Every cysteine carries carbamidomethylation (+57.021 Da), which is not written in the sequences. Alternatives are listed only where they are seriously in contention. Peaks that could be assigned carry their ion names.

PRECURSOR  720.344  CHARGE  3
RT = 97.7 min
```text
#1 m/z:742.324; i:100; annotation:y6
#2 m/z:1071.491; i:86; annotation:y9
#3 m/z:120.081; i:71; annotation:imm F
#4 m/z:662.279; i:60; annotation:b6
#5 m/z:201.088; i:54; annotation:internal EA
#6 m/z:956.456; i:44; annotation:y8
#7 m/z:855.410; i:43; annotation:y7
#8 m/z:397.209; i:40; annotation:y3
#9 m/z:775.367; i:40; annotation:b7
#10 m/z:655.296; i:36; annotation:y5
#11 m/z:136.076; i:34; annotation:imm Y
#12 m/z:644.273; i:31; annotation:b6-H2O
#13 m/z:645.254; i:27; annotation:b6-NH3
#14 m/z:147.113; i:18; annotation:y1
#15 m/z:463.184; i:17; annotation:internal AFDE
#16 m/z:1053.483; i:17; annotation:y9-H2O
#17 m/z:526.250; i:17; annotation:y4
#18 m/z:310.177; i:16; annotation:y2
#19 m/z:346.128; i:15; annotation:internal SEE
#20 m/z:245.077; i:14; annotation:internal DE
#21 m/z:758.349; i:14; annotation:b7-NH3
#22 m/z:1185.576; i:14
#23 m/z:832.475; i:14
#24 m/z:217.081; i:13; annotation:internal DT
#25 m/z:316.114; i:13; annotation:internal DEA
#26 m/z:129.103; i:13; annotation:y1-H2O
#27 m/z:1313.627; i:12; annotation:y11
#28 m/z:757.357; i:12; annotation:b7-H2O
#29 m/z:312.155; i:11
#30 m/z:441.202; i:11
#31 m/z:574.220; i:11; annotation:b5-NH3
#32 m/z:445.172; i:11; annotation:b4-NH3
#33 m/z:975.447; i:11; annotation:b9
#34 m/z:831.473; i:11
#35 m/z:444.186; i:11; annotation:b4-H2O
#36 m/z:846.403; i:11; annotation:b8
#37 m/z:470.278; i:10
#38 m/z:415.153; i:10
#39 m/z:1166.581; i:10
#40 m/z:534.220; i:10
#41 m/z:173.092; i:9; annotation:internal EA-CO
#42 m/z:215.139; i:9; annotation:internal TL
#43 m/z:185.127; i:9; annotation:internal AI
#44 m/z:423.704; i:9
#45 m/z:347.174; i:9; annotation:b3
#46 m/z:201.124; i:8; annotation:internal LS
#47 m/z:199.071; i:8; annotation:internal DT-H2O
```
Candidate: QAFDEAIAELDTLSEESYK
How sure: 0.90
Modified residues: none
Monoisotopic mass: 2157.9954 Da
Backbone bonds with an ion: 14 of 18
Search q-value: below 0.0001
Neutral mass: 2158.010 Da
Order taken from the database: Q1-F3, D4-A6

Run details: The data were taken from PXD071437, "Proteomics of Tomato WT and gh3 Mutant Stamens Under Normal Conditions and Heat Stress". Source organism: Solanum lycopersicum. Enzymatic digestion was performed using trypsin. For these measurements the instrument was Q Exactive.